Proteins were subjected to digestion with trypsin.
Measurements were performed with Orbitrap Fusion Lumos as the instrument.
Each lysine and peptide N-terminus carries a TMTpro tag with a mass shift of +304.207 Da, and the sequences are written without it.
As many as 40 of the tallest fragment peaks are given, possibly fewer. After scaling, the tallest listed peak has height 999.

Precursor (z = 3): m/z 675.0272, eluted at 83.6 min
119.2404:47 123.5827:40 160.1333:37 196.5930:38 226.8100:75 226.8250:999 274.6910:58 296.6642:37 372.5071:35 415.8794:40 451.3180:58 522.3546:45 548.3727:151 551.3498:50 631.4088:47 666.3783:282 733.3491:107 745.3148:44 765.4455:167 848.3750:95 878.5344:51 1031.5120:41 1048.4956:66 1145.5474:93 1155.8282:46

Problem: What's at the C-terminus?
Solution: Residue: arginine (R).

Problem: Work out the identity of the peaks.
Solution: [(123.58, "y2++"), (733.35, "y7"), (848.38, "y8"), (1048.50, "y10"), (1145.55, "y11"), (551.35, "b2"), (666.38, "b3"), (765.45, "b4"), (878.53, "b5")]

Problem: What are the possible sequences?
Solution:
* FVDVLPSIN(+0.98)SGDEVAR: 98%

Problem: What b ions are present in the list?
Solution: b2, b3, b4 and b5.

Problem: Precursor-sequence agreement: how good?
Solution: From the calculated m/z, 675.0271, an error of +0.2 ppm follows.

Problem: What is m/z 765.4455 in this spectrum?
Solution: mz=765.4455; ion=b4; description=the first 4 residues (FVDV), charge 1+